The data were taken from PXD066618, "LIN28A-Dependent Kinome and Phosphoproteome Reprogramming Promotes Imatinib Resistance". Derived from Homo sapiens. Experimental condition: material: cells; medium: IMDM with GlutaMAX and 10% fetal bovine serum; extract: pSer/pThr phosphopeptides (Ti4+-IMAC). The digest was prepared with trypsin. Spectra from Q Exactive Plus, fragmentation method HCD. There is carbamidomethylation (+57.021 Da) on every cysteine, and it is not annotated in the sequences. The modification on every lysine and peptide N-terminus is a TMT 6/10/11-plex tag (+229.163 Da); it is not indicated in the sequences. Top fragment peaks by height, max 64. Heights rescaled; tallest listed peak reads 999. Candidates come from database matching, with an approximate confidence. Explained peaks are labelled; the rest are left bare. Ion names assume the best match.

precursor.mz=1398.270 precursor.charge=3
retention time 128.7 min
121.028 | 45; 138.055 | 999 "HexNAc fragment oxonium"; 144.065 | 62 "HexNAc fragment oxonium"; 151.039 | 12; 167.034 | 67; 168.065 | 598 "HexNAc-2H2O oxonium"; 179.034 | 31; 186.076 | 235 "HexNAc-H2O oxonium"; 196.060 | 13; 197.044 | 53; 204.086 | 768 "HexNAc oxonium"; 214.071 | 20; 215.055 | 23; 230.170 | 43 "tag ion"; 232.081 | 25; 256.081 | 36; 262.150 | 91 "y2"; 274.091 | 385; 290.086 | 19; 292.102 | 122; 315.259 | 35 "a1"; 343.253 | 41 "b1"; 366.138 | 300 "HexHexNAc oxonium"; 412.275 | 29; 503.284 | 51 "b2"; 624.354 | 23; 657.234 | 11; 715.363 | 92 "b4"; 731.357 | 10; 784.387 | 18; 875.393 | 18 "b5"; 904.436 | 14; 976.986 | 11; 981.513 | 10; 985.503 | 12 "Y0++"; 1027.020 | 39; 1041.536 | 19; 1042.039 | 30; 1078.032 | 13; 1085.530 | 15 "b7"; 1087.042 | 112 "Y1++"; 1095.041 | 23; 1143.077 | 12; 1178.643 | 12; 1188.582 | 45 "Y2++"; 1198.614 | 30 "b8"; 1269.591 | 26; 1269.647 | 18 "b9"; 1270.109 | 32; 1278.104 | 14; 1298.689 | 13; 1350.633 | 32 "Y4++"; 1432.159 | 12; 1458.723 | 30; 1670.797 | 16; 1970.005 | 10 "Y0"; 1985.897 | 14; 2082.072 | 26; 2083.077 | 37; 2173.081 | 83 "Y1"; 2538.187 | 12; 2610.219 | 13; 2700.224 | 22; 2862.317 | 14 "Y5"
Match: LCPDCPLLAPLNDSR carrying about 2223 Da of N-glycan of unsettled composition
ID confidence: 90%
Not ruled out: none close
Neutral mass: 4191.788 Da